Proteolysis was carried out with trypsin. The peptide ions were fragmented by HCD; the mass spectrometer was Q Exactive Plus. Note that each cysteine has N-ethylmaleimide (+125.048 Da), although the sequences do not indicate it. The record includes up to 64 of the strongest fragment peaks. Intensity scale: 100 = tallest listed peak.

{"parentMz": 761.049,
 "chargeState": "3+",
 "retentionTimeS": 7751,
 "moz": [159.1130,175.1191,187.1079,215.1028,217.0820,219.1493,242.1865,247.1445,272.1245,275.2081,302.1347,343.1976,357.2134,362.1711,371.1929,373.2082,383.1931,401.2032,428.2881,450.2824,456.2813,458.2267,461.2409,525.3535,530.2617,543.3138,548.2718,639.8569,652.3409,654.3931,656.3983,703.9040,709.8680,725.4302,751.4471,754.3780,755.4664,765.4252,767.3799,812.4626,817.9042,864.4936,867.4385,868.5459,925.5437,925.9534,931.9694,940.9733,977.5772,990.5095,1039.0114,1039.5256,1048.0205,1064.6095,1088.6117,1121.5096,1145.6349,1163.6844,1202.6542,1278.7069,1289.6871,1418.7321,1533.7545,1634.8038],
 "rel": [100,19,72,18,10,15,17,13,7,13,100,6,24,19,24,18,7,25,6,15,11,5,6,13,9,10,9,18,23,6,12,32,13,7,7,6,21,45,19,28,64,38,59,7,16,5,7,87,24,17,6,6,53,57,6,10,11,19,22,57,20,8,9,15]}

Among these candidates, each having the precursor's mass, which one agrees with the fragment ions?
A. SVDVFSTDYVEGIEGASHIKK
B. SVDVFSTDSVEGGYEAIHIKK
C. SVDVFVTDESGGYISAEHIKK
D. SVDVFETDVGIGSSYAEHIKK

The peptide is SVDVFVTDESGGYISAEHIKK (C).

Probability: 0.99
Labelled peaks:
159.1130,a2
302.1347,b3
940.9733,y17^2
187.1079,b2
817.9042,y15^2
867.4385,y16^2
1048.0205,y19^2
812.4626,y7
401.2032,b4
1202.6542,y11
1289.6871,y12
362.1711,DVF internal
767.3799,y14^2
215.1028,VD internal
373.2082,a4
990.5095,y18^2
242.1865,IK internal
925.5437,y8
1634.8038,y15
219.1493,VF-CO internal
247.1445,VF internal
709.8680,y13^2
275.2081,y2
525.3535,y4
1145.6349,y10
217.0820,TD internal
1533.7545,y14
530.2617,b5-H2O
548.2718,b5
1418.7321,y13
931.9694,y17-H2O^2
383.1931,b4-H2O
725.4302,y6
461.2409,VDVF internal
654.3931,y5
1088.6117,y9
1039.0114,y19-H2O^2